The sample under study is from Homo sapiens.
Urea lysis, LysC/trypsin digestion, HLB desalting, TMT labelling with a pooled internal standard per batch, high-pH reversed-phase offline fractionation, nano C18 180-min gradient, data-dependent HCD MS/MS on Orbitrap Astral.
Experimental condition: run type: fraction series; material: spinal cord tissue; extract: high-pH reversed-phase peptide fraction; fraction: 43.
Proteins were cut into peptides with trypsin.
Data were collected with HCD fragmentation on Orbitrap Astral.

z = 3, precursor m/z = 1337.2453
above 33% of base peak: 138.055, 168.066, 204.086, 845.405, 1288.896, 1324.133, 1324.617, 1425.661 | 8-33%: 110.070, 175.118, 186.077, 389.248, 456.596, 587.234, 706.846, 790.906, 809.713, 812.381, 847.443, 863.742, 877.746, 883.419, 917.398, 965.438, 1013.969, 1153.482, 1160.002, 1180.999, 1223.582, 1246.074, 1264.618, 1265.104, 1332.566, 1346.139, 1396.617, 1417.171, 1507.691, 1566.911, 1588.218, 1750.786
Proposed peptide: not identified
Neutral mass: 4008.714 Da